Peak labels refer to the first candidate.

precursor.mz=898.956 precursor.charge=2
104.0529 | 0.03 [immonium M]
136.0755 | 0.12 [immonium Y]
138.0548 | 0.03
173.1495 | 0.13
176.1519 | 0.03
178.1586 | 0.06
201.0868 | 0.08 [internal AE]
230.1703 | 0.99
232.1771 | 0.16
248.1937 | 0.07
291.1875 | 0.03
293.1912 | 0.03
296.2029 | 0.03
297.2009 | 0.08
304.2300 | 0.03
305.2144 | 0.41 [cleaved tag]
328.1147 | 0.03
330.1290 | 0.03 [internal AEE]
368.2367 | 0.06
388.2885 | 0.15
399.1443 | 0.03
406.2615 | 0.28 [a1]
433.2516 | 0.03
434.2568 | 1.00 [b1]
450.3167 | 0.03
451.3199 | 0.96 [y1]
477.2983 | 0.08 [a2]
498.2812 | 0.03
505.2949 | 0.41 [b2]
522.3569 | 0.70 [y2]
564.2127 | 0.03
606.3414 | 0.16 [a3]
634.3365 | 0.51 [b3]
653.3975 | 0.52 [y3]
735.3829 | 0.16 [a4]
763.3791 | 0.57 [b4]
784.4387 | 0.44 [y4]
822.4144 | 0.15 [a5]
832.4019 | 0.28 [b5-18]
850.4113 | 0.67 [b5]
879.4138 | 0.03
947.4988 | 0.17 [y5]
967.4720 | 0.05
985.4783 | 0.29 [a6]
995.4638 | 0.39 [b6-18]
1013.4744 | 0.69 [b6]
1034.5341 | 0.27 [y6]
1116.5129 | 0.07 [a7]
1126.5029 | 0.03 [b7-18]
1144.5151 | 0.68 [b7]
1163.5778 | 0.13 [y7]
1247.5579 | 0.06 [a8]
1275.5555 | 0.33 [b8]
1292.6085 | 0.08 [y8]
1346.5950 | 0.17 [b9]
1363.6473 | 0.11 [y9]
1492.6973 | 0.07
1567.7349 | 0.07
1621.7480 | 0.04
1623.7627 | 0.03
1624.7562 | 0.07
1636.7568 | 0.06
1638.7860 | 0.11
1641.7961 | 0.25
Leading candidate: [+304.2071]-EAEESYMMAK[+304.2071]
Confidence: 0.99
Modified residues: a TMTpro tag on the N-terminus and a TMTpro tag on K10
Monoisotopic mass: 1795.8982 Da
Intensity explained: 80%
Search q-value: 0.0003
Protein: Protein O-mannosyl-transferase TMTC3 (TMTC3, Q6ZXV5)
Protein positions: 498-507
Organism: Homo sapiens
Neutral mass: 1795.897 Da
Residues the ladder does not order: none

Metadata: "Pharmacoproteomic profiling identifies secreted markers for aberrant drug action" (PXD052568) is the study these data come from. The sample comes from Homo sapiens. Recorded for this sample: strain: HepaRG. Enzyme: trypsin.